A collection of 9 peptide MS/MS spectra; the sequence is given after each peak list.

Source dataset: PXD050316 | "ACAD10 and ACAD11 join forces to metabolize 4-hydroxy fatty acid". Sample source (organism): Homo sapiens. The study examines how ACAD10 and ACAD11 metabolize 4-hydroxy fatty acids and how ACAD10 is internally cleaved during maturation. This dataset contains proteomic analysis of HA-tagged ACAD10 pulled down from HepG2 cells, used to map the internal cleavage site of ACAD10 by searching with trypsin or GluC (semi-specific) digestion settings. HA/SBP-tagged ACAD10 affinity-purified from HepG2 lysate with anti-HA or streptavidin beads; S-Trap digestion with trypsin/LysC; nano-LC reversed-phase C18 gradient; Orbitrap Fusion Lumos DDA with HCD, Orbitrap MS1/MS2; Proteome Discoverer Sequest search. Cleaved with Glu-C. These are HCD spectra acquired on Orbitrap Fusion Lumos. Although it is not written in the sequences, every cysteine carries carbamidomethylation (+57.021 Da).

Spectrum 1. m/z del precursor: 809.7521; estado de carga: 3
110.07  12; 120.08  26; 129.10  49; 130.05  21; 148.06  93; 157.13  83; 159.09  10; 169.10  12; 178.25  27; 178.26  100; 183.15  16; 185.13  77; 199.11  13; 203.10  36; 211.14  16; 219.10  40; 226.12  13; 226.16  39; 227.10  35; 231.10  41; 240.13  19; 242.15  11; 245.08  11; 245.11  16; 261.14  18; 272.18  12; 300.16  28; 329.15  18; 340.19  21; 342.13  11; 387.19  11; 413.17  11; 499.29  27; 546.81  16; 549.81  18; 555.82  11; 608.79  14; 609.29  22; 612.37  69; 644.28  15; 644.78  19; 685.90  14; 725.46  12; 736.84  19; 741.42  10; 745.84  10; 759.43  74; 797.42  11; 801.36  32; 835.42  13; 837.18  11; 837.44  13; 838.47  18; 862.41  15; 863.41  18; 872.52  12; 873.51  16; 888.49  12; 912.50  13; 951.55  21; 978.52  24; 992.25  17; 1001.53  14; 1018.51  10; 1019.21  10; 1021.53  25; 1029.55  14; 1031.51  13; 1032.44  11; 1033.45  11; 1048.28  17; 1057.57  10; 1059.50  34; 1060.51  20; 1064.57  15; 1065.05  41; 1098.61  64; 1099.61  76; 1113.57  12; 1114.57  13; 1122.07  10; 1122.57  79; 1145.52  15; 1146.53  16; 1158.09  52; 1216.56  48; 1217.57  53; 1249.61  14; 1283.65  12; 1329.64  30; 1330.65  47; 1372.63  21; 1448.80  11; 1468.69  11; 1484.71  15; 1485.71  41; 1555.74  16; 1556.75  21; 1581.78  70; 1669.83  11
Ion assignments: 148.06 -> y(1) +E | 261.14 -> y(2) +L | 759.43 -> y(7) | 872.52 -> y(8) +L | 1098.61 -> y(10) +PE | 549.81 -> y(10)^2+ | 1122.07 -> y(20)^2+ | 185.13 -> b(2) +IA | 300.16 -> b(3) +D | 387.19 -> b(4) +S | 862.41 -> b(8) | 1216.56 -> b(11) +PQE | 608.79 -> b(11)^2+ | 1329.64 -> b(12) +L | 1555.74 -> b(14) +PE | 130.05 -> y(1)-H2O | 741.42 -> y(7)-H2O | 157.13 -> a(2) | 340.19 -> internal-ELP | 499.29 -> internal-PKTTA | 612.37 -> internal-PKTTAL | 1099.61 -> y(10) 13C | 1217.57 -> b(11) 13C | 1330.65 -> b(12) 13C | 1556.75 -> b(14) 13C
Matches:
#1 IADSSMTRPQELPELPKTTALE (99%)
Error: -0.7 ppm
Protein: Protein SON (SON, P18583)
Organism: Homo sapiens

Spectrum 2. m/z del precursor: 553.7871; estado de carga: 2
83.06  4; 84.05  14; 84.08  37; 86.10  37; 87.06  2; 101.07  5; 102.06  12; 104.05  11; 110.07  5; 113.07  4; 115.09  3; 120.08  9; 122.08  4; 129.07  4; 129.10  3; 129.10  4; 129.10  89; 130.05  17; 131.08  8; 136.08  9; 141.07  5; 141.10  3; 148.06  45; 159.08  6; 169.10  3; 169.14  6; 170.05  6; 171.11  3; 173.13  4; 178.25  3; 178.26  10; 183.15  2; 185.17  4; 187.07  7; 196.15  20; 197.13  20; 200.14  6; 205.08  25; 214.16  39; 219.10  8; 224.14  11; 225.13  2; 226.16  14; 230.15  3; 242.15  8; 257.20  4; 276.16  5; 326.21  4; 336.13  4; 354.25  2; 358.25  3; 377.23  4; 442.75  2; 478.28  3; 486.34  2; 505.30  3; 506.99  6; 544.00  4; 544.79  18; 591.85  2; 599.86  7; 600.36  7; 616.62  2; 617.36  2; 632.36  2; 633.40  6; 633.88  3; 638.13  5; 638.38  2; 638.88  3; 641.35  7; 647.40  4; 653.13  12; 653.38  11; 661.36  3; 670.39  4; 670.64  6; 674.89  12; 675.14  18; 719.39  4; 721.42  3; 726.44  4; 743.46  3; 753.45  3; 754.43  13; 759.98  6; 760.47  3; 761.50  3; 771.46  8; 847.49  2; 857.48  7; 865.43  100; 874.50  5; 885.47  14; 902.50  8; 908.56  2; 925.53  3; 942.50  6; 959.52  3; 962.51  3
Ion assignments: 148.06 -> y(1) +E | 205.08 -> y(2) +G | 336.13 -> y(3) +M | 865.43 -> y(7) | 242.15 -> b(2) +QL | 771.46 -> b(6) | 902.50 -> b(7) +M | 959.52 -> b(8) +G | 130.05 -> y(1)-H2O | 187.07 -> y(2)-H2O | 224.14 -> b(2)-H2O | 225.13 -> b(2)-NH3 | 478.28 -> b(4)-NH3 | 641.35 -> b(5)-NH3 | 753.45 -> b(6)-H2O | 754.43 -> b(6)-NH3 | 377.23 -> b(6)-H2O^2+ | 885.47 -> b(7)-NH3 | 442.75 -> b(7)-H2O^2+ | 942.50 -> b(8)-NH3 | 101.07 -> a(1) | 214.16 -> a(2) | 743.46 -> a(6) | 874.50 -> a(7) | 544.79 -> prec-H2O^2+ | 661.36 -> internal-PRYLM | 84.05 -> imm(E-H2O) | 86.10 -> imm(L/I) | 102.06 -> imm(E) | 104.05 -> imm(M) | 136.08 -> imm(Y)
Matches:
#1 QLPRYLMGE (99%)
Error: +0.6 ppm
Protein: rRNA-processing protein UTP23 homolog (UTP23, Q9BRU9)
Organism: Homo sapiens

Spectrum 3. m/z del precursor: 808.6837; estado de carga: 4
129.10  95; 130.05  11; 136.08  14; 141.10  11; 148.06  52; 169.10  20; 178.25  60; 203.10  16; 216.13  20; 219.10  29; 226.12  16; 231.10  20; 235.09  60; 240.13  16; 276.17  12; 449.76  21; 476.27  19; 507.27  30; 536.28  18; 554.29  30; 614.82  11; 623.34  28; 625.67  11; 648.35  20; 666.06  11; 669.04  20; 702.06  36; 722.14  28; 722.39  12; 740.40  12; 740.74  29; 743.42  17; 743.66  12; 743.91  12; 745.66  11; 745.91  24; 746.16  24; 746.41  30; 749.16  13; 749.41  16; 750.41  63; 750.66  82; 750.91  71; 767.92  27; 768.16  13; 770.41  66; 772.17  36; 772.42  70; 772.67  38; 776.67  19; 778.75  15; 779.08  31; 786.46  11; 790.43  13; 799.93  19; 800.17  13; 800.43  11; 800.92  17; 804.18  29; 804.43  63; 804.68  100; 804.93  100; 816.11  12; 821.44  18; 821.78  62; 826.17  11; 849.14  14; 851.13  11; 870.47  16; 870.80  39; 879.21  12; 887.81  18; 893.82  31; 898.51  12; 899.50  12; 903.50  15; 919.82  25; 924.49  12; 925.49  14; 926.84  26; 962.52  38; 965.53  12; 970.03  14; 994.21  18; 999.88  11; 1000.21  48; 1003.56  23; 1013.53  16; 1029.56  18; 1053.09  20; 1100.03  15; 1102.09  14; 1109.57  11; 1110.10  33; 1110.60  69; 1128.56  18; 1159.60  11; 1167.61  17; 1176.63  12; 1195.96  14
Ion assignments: 148.06 -> y(1) +E | 235.09 -> y(2) +S | 476.27 -> y(4) +KL | 623.34 -> y(5) +F | 770.41 -> y(6) +F | 898.51 -> y(7) +K | 449.76 -> y(7)^2+ | 1013.53 -> y(8) +D | 507.27 -> y(8)^2+ | 1128.56 -> y(9) +D | 554.29 -> b(5) | 924.49 -> b(8) +QNK | 1109.57 -> b(10) +GQ | 669.04 -> b(18)^3+ | 702.06 -> b(19)^3+ +V | 1110.10 -> b(20)^2+ +D | 740.40 -> b(20)^3+ | 1167.61 -> b(21)^2+ +D | 778.75 -> b(21)^3+ | 821.44 -> b(22)^3+ +K | 870.47 -> b(23)^3+ +F | 999.88 -> b(26)^3+ +FKL | 130.05 -> y(1)-H2O | 536.28 -> b(5)-H2O | 804.18 -> prec-H2O^4+ | 804.43 -> prec-NH3^4+ | 740.74 -> b(20)^3+ 13C | 779.08 -> b(21)^3+ 13C | 804.68 -> prec-NH3^4+ 13C | 804.93 -> prec-NH3^4+ 13C2 | 870.80 -> b(23)^3+ 13C | 925.49 -> b(8) 13C | 1110.60 -> b(20)^2+ 13C
Matches:
#1 (-17.03)-QQSKVQNKGQGKPREKSIVDDKFFKLSE (90%)
Error: +0.3 ppm
Protein: U3 small nucleolar ribonucleoprotein protein MPP10 (MPHOSPH10, O00566)
Organism: Homo sapiens

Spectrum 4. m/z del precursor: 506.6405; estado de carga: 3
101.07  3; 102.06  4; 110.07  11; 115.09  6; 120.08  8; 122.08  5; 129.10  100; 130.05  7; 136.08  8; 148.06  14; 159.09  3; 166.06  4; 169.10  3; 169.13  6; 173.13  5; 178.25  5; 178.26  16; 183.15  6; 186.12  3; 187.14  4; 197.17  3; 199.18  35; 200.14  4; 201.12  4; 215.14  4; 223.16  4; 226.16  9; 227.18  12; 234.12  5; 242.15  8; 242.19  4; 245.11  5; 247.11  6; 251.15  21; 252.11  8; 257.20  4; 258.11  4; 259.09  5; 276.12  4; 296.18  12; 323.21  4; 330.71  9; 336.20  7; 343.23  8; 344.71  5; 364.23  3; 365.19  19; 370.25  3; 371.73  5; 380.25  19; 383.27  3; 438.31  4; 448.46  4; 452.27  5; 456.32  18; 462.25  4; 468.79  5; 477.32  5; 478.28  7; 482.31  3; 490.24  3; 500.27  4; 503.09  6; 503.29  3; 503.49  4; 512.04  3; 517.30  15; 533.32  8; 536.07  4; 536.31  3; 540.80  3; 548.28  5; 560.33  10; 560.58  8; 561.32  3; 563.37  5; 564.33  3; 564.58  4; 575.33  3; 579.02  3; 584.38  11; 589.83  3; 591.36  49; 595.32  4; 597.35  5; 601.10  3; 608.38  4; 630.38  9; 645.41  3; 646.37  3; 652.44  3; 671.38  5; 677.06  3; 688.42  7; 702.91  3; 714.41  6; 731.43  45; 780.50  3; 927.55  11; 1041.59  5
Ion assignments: 148.06 -> y(1) +E | 276.12 -> y(2) +Q | 517.30 -> y(4) +KL | 630.38 -> y(5) +L | 731.43 -> y(6) +T | 927.55 -> y(8) +PV | 1041.59 -> y(9) +N | 589.83 -> y(10)^2+ +H | 646.37 -> y(11)^2+ +L | 702.91 -> y(12)^2+ +I | 227.18 -> b(2) +LI | 477.32 -> b(4) +LH | 591.36 -> b(5) +N | 296.18 -> b(5)^2+ | 688.42 -> b(6) +P | 344.71 -> b(6)^2+ | 130.05 -> y(1)-H2O | 258.11 -> y(2)-H2O | 259.09 -> y(2)-NH3 | 500.27 -> y(4)-NH3 | 714.41 -> y(6)-NH3 | 671.38 -> b(6)-NH3 | 336.20 -> b(6)-NH3^2+ | 199.18 -> a(2) | 563.37 -> a(5) | 343.23 -> internal-TLK | 364.23 -> internal-ILH | 365.19 -> internal-LHN | 370.25 -> internal-KLQ | 456.32 -> internal-TLKL | 462.25 -> internal-LHNP | 478.28 -> internal-ILHN | 652.44 -> internal-PVTLKL | 101.07 -> imm(Q) | 102.06 -> imm(E) | 110.07 -> imm(H)
Matches:
#1 LILHNPVTLKLQE (99%)
Error: +1.3 ppm
Protein: Probable ATP-dependent RNA helicase DDX56 (DDX56, Q9NY93)
Organism: Homo sapiens

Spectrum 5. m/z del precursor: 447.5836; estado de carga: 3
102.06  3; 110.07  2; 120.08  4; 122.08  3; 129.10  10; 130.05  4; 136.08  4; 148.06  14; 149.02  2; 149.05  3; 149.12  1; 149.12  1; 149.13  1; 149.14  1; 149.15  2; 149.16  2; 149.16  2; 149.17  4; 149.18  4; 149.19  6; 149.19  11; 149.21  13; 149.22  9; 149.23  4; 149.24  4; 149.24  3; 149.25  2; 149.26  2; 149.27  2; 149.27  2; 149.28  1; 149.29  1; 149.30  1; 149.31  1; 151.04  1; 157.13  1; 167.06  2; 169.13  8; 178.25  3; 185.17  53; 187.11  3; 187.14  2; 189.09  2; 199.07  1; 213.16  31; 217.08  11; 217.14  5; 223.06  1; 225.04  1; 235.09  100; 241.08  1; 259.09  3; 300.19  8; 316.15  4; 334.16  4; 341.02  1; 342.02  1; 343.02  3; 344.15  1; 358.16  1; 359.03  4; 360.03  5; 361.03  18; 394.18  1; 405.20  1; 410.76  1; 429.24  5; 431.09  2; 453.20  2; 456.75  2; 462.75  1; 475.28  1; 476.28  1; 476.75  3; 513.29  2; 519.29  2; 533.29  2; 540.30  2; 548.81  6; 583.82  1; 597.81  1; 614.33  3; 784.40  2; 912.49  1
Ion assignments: 148.06 -> y(1) +E | 405.20 -> y(3) +KE | 784.40 -> y(6) +KNH | 912.49 -> y(7) +K | 456.75 -> y(7)^2+ | 513.29 -> y(8)^2+ +L | 548.81 -> y(9)^2+ +A | 614.33 -> y(10)^2+ +M | 130.05 -> y(1)-H2O | 259.09 -> y(2)-H2O | 540.30 -> y(9)-NH3^2+ | 217.14 -> a(2) | 102.06 -> imm(E) | 110.07 -> imm(H)
Matches:
#1 LMALKKNHKEE (90%)
Error: +0.6 ppm
Protein: Keratin, type I cytoskeletal 9 (KRT9, P35527)
Organism: Homo sapiens

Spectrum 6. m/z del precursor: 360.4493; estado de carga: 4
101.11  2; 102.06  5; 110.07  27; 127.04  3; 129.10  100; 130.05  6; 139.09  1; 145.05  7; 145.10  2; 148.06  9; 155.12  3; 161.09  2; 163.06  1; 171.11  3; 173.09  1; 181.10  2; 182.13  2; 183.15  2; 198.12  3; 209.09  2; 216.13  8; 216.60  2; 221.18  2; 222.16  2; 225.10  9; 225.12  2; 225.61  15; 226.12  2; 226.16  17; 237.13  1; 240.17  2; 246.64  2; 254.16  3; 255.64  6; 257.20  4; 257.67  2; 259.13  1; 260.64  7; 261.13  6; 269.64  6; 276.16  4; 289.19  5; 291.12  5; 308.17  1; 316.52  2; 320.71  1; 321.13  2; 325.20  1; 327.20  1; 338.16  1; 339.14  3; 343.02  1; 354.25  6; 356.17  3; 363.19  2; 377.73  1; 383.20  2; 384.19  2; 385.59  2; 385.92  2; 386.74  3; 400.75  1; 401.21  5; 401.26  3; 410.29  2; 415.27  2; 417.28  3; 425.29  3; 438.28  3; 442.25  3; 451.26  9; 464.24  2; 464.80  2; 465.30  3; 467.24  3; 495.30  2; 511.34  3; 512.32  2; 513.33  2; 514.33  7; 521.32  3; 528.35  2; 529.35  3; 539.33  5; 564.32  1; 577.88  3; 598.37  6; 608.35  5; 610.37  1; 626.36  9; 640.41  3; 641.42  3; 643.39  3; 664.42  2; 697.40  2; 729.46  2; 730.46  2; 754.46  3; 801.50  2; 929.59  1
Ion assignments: 148.06 -> y(1) +E | 276.16 -> y(2) +K | 363.19 -> y(3) +S | 464.24 -> y(4) +T | 451.26 -> y(8)^2+ | 225.10 -> b(2) +HS | 339.14 -> b(3) +N | 467.24 -> b(4) +K | 269.64 -> b(5)^2+ +A | 130.05 -> y(1)-H2O | 259.13 -> y(2)-NH3 | 173.09 -> y(3)-H2O^2+ | 442.25 -> y(8)-H2O^2+ | 321.13 -> b(3)-H2O | 225.12 -> b(4)-H2O^2+ | 225.61 -> b(4)-NH3^2+ | 260.64 -> b(5)-H2O^2+ | 261.13 -> b(5)-NH3^2+ | 325.20 -> internal-APR | 401.21 -> internal-SNKA | 438.28 -> internal-PRAL | 539.33 -> internal-PRALT | 626.36 -> internal-PRALTS | 101.11 -> imm(K) | 102.06 -> imm(E) | 110.07 -> imm(H)
Matches:
#1 HSNKAPRALTSKE (99%)
Error: -0.5 ppm
Protein: Nucleolar GTP-binding protein 2 (GNL2, Q13823)
Organism: Homo sapiens

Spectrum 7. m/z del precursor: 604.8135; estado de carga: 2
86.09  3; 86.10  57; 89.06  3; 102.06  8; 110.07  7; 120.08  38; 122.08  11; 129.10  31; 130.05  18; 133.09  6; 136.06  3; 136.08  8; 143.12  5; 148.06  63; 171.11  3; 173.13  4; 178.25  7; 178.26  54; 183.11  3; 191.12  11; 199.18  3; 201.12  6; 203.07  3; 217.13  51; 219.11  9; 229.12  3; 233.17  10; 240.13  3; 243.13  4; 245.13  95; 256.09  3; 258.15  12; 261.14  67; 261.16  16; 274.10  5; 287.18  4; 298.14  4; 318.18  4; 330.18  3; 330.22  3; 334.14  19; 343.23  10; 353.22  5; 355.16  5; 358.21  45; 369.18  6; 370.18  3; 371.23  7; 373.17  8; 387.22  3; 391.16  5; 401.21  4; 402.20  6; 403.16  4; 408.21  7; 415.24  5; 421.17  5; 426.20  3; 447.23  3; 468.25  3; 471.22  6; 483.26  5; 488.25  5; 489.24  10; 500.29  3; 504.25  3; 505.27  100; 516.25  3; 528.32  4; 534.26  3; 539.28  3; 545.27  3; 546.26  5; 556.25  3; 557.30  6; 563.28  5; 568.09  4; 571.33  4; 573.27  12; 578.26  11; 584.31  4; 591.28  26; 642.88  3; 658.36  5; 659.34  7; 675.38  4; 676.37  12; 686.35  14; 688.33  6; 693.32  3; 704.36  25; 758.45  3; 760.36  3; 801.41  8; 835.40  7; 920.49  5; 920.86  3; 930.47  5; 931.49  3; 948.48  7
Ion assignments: 148.06 -> y(1) +E | 261.14 -> y(2) +L | 408.21 -> y(3) +F | 505.27 -> y(4) +P | 219.11 -> b(2) +FA | 334.14 -> b(3) +D | 421.17 -> b(4) +S | 534.26 -> b(5) +L | 591.28 -> b(6) +G | 704.36 -> b(7) +I | 801.41 -> b(8) +P | 948.48 -> b(9) +F | 130.05 -> y(1)-H2O | 243.13 -> y(2)-H2O | 403.16 -> b(4)-H2O | 516.25 -> b(5)-H2O | 573.27 -> b(6)-H2O | 686.35 -> b(7)-H2O | 930.47 -> b(9)-H2O | 191.12 -> a(2) | 563.28 -> a(6) | 676.37 -> a(7) | 920.49 -> a(9) | 143.12 -> internal-LG-CO | 171.11 -> internal-LG | 173.13 -> internal-SL-CO | 183.11 -> internal-SL-H2O | 201.12 -> internal-SL | 203.07 -> internal-DS | 217.13 -> internal-PF-CO | 233.17 -> internal-FL-CO | 240.13 -> internal-SLG-H2O | 245.13 -> internal-PF | 256.09 -> internal-ADS-H2O | 258.15 -> internal-SLG | 261.16 -> internal-FL | 274.10 -> internal-ADS | 358.21 -> internal-IPF | 371.23 -> internal-SLGI | 373.17 -> internal-DSLG | 415.24 -> internal-GIPF | 86.10 -> imm(L/I) | 102.06 -> imm(E) | 120.08 -> imm(F)
Matches:
#1 FADSLGIPFLE (99%)
Error: -0.0 ppm

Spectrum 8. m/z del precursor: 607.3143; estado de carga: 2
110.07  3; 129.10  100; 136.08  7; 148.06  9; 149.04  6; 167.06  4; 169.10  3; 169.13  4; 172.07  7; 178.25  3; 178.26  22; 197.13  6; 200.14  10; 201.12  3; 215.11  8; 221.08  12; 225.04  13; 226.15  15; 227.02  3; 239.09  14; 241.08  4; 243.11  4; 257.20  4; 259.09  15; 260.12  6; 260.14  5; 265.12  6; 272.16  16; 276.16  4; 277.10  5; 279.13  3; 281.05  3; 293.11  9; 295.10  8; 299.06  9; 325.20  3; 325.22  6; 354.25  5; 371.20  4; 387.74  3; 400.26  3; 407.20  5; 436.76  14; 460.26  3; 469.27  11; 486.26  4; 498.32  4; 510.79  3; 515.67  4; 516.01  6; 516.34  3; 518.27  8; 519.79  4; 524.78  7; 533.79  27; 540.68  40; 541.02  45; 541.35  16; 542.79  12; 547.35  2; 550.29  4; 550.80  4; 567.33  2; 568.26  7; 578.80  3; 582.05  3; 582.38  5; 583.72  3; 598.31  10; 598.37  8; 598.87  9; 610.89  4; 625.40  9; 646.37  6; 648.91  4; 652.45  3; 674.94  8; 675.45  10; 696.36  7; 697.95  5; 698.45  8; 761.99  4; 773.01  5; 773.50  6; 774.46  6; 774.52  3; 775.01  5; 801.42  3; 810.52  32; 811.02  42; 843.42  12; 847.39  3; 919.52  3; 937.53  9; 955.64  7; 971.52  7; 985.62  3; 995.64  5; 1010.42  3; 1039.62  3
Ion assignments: 148.06 -> y(1) +E | 277.10 -> y(2) +E | 568.26 -> y(4) +KY | 696.36 -> y(5) +K | 843.42 -> y(6) +F | 971.52 -> y(7) +K | 486.26 -> y(7)^2+ | 550.29 -> y(9)^2+ +GA | 578.80 -> y(10)^2+ +G | 172.07 -> b(3) +GGG | 243.11 -> b(4) +A | 371.20 -> b(5) +K | 518.27 -> b(6) +F | 646.37 -> b(7) +K | 774.46 -> b(8) +K | 387.74 -> b(8)^2+ | 937.53 -> b(9) +Y | 469.27 -> b(9)^2+ | 533.79 -> b(10)^2+ +E | 259.09 -> y(2)-H2O | 919.52 -> b(9)-H2O | 460.26 -> b(9)-H2O^2+ | 524.78 -> b(10)-H2O^2+ | 215.11 -> a(4) | 598.31 -> prec-H2O^2+ | 567.33 -> internal-FKKY | 136.08 -> imm(Y)
Matches:
#1 GGGAKFKKYEE (99%)
Error: +0.1 ppm
Protein: Elongation factor Tu, mitochondrial (TUFM, P49411)
Organism: Homo sapiens

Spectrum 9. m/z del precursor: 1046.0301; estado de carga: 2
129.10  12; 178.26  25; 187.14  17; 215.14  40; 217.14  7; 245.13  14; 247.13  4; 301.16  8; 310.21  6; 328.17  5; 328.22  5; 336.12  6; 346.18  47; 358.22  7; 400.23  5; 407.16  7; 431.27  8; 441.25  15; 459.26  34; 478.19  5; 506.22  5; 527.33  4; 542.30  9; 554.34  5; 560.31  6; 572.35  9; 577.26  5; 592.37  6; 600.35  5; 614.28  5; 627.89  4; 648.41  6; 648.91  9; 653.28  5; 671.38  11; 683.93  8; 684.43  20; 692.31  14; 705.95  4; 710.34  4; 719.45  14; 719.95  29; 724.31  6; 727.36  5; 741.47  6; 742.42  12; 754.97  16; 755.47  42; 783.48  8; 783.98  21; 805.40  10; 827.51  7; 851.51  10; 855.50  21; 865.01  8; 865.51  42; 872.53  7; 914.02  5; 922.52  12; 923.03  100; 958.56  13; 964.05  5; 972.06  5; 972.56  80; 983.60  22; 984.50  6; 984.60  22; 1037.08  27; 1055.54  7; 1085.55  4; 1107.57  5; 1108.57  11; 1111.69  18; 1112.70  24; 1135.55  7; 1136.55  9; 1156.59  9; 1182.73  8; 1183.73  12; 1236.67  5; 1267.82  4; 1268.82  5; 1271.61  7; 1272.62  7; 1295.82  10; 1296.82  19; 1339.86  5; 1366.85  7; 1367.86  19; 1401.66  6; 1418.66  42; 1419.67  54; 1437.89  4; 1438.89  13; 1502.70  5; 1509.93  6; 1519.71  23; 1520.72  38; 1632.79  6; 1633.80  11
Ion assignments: 692.31 -> y(6) | 805.40 -> y(7) +L | 1135.55 -> y(11) | 1418.66 -> y(14) +PAD | 1519.71 -> y(15) +T | 1632.79 -> y(16) +I | 215.14 -> b(2) +TL | 346.18 -> b(3) +M | 459.26 -> b(4) +L | 572.35 -> b(5) +I | 1502.70 -> y(15)-NH3 | 328.17 -> b(3)-H2O | 441.25 -> b(4)-H2O | 554.34 -> b(5)-H2O | 187.14 -> a(2) | 431.27 -> a(4) | 310.21 -> internal-LIT-H2O | 328.22 -> internal-LIT | 358.22 -> internal-LML | 1136.55 -> y(11) 13C | 1419.67 -> y(14) 13C | 1520.72 -> y(15) 13C | 1633.80 -> y(16) 13C
Matches:
#1 TLMLITPADSGSVLKEATDE (90%)
Error: +0.2 ppm
Protein: Band 4.1-like protein 5 (EPB41L5, Q9HCM4)
Organism: Homo sapiens